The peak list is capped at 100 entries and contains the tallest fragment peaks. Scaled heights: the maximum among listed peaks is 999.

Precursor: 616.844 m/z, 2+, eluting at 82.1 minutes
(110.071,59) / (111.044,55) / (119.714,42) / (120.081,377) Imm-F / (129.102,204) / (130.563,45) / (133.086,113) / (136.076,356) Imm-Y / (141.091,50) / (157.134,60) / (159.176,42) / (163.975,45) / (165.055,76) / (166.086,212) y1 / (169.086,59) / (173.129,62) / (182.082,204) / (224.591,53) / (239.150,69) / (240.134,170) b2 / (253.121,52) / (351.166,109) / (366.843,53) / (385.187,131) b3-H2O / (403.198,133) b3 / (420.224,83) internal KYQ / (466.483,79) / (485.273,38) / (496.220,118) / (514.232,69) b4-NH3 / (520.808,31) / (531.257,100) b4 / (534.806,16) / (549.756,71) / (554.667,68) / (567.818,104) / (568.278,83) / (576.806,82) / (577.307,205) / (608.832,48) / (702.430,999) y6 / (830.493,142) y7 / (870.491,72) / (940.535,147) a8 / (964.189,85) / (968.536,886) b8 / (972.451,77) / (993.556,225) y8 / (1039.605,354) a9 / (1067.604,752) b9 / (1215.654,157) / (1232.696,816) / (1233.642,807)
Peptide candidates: {"(-17.03)-QKYQPRIAVF": 0.99}
Molecular formula: C59H89N15O14 | Intensity explained: 54% | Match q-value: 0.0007 | From protein: G/T mismatch-specific thymine DNA glycosylase (TDG, Q13569) | Species: Homo sapiens

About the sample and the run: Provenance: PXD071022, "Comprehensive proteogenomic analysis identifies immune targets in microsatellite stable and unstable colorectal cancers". The biological material was derived from Homo sapiens. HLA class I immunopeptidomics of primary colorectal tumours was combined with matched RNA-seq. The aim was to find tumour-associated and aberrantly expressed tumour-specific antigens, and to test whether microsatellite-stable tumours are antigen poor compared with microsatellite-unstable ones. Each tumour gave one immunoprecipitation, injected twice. The sample: material: primary tumor tissue (colon); clinical group: colorectal adenocarcinoma; extract: HLA class I peptides (W6/32 immunoprecipitation). The peptides were not produced by a protease digestion step. Measurements were performed with Orbitrap Ascend as the instrument.